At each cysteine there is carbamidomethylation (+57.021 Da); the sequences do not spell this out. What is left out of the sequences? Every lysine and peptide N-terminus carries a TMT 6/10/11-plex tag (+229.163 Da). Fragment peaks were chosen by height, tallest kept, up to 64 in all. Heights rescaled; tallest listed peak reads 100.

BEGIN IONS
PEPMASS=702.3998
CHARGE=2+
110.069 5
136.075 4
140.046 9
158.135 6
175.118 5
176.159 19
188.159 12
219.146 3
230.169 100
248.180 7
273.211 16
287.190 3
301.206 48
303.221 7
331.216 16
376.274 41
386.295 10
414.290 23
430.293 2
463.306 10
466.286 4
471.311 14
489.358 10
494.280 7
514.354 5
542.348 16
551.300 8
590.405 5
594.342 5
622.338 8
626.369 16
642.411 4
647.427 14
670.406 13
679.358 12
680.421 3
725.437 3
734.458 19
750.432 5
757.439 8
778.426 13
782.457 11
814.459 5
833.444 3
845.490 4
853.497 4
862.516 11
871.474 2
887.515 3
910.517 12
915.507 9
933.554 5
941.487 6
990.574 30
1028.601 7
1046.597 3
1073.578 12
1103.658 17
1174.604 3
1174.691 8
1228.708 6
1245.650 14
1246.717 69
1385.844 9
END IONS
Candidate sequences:
#1 TYGAGVYSK - almost certain, 99%
Calculated mass: 1402.7862 Da | Bonds covered: 8 of 8 | Source protein: 26S proteasome regulatory subunit 7 (NEMVEDRAFT_v1g189255, A7SFJ3) | Measured neutral mass: 1402.785 Da | Residues whose order the peaks leave open: none
Fragment matches: 376.274 is y(1); 463.306 is y(2); 626.369 is y(3); 725.437 is y(4); 782.457 is y(5); 853.497 is y(6); 910.517 is y(7); 1073.578 is y(8); 331.216 is b(1); 494.280 is b(2); 551.300 is b(3); 622.338 is b(4); 679.358 is b(5); 778.426 is b(6); 941.487 is b(7); 303.221 is a(1); 466.286 is a(2); 594.342 is a(4); 750.432 is a(6); 136.075 is Imm-Y; 230.169 is intact tag

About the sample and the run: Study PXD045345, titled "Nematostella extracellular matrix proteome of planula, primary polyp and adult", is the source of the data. This one is from Nematostella vectensis. Recorded for this sample: material: decellularized mesoglea (extracellular matrix). Cleaved with trypsin. Run on Q Exactive.